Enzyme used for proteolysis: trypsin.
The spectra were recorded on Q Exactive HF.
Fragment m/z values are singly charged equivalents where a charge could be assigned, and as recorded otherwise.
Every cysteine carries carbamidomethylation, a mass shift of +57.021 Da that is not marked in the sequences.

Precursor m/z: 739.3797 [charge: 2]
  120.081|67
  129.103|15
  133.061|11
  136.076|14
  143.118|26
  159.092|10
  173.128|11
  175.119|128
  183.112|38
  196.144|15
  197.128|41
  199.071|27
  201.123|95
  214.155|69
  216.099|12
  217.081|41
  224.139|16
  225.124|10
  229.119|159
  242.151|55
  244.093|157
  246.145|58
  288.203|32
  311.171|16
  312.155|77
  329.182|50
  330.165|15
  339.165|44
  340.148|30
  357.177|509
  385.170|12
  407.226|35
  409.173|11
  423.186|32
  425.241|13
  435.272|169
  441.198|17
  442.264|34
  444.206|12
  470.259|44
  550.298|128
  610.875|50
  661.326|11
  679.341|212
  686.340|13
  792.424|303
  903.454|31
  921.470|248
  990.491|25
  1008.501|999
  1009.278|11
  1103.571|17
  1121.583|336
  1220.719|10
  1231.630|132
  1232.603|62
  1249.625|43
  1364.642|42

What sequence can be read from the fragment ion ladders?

The precursor sits at m/z 739.3797 with charge 2+, so the neutral mass is 1476.745 Da.

y series, reading in from the C-terminus, initial value water plus a proton (19.018):
y1 175.119: +156.101 = R
y2 288.203: +113.084 = L/I
y3 435.272: +147.069 = F
y4 550.298: +115.026 = D
y5 679.341: +129.043 = E
y6 792.424: +113.083 = L/I
y7 921.470: +129.046 = E
y8 1008.501: +87.031 = S
y9 1121.583: +113.082 = L/I
Subtract the last y ion from the whole peptide (MH+): 356.17 = an unread stretch

b ladder, starting at 1.007 for a proton, read from the N-terminus:
b2 229.119: +228.112 = a gap that may be D + L/I, or E + V, or M + P (this step gives no order)
b3 357.177: +128.058 = Q
b4 470.259: +113.082 = L/I
b6 686.340: +216.081 = a gap that may be D + T, or E + S (this step gives no order)

Combined: <228.112>QLSELEDFLR. These steps give only the mass of each gap. L stands for leucine or isoleucine, which have the same mass.

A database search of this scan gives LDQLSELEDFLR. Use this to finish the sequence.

228.112 = LD (calculated 228.111)
Total: 1476.746 Da calculated, 1476.745 Da from the precursor.

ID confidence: 99%
What each peak is:
175.12: y1+
288.20: y2+
435.27: y3+
550.30: y4+
679.34: y5+
792.42: y6+
921.47: y7+
1008.50: y8+
1121.58: y9+
229.12: b2+
357.18: b3+
470.26: b4+
686.34: b6+
661.33: y5-H2O+
903.45: y7-H2O+
990.49: y8-H2O+
1103.57: y9-H2O+
1231.63: y10-H2O+
339.17: b3-H2O+
340.15: b3-NH3+
201.12: a2+
329.18: a3+
442.26: a4+
199.07: int(SE-H2O)
214.16: int(QL-CO)
216.10: int(DQ-CO)
217.08: int(SE)
242.15: int(QL)
244.09: int(DQ)
312.16: int(LSE-H2O)
330.17: int(LSE)
444.21: int(DQLS)
120.08: immonium F